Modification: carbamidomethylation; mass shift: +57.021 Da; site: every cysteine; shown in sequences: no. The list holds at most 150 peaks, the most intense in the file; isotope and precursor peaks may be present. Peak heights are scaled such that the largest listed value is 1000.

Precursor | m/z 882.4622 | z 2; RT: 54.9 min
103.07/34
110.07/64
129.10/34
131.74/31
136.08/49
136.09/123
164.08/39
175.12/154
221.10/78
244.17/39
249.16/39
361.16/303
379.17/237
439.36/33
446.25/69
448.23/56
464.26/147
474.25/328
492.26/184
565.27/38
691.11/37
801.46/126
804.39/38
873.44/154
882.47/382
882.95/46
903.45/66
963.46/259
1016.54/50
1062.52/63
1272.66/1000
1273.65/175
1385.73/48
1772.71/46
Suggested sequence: [Delta:H(2)C(2)]-HGGTIPIVPTAEFQDR
Certainty: 0.85
Modified residues: an acetaldehyde adduct on the N-terminus
Calculated mass: 1762.9002 Da
Intensity explained: 77%
Backbone bonds with an ion: 8 of 15
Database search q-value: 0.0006
Protein: Glutamate dehydrogenase 1, mitochondrial (GLUD1, P00367)
Location: 481-496
Species: Homo sapiens
Neutral mass: 1762.910 Da
Identified fragments:
110.07	H immonium
136.09	a1
164.08	b1
175.12	y1
221.10	b2
361.16	b4-H2O
379.17	b4
464.26	a5
474.25	b5-H2O
492.26	b5
565.27	y4
801.46	b8
873.44	prec-H2O²⁺
963.46	y8
1062.52	y9
1272.66	y11
1273.65	y11 M+1
1385.73	y12

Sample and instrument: The origin of the sample is Homo sapiens. Experimental condition: run type: fraction series; material: kidney cortex biopsy, pooled; fraction: gel slice 12. Protease for the digest: trypsin. Instrument: Q Exactive HF.